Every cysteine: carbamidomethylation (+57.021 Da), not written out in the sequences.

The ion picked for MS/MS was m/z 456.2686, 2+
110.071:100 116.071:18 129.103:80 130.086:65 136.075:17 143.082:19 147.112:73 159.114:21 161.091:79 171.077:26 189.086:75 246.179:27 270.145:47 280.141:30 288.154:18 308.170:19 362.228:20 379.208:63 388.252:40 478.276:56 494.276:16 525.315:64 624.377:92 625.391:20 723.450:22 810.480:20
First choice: TSVVHAAVK [99%]
Elemental formula: C40H70N12O12 | Precursor mass error: -1.1 ppm | Bonds covered: 7 of 8 | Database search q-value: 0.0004 | Protein: Sulfur oxidation protein (SoxY) (soxY, Q1LHT1) | Protein positions: 122-130 | Species: Cupriavidus metallidurans | Precursor neutral mass: 910.523 Da | Residues whose order the peaks leave open: none
Ion assignments:
110.071: imm. H
624.377: y6
129.103: y1-18
161.091: a2
189.086: b2
147.112: y1
130.086: y1-17
525.315: y5
379.208: internal-VHAA
270.145: b3-18
388.252: y4
280.141: internal-HAA
246.179: y2
171.077: b2-18
723.450: y7
810.480: y8
362.228: y7^2
143.082: internal-AA
308.170: internal-VHA
288.154: b3

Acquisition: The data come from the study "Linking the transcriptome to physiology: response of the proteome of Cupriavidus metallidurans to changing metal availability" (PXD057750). This sample is of Cupriavidus metallidurans CH34 origin. The sample: medium: Tris-buffered mineral salt medium with sodium gluconate. Cleaved with trypsin. Run on Orbitrap Exploris 480, fragmented with HCD.